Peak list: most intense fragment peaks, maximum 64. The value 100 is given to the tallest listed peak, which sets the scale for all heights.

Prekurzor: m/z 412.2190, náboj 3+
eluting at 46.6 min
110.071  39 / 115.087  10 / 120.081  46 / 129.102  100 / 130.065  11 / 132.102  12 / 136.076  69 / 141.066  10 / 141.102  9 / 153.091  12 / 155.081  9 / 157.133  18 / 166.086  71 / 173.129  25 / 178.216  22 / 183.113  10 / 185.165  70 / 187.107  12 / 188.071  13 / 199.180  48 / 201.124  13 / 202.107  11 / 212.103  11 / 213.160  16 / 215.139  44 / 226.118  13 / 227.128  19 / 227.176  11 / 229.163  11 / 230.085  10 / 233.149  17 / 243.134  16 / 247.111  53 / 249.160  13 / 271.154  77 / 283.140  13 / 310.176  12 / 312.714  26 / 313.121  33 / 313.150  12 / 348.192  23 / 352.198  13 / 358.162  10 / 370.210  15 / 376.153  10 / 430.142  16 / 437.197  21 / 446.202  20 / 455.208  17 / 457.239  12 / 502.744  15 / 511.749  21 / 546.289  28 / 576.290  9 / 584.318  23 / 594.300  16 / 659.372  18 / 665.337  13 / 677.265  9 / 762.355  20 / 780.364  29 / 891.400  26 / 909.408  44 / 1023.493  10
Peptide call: VLLEDAHSHTL
Confidence in the match: 99%
Mods: none
Chemical formula: C54H87N15O18
Mass error: -0.1 ppm
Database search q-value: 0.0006
Protein: Sialoadhesin (SIGLEC1, Q9BZZ2)
Protein positions: 365-375
Precursor neutral mass: 1233.635 Da
Annotated peaks: 110.07 [H immonium], 132.10 [y1], 185.17 [a2], 213.16 [b2], 215.14 [y2-H2O], 233.15 [y2], 352.20 [y3-H2O], 358.16 [int. LED], 370.21 [y3], 446.20 [y8-H2O^2+], 455.21 [y8^2+], 457.24 [y4], 502.74 [y9-H2O^2+], 511.75 [y9^2+], 576.29 [y5-H2O], 594.30 [y5], 665.34 [y6], 762.36 [y7-H2O], 780.36 [y7], 891.40 [y8-H2O], 909.41 [y8]

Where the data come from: The sample derives from Homo sapiens. Experimental condition: extract: HLA-I bound peptides (immunoprecipitation). There was no protease digestion in this experiment. Acquired on Orbitrap Fusion Lumos with HCD.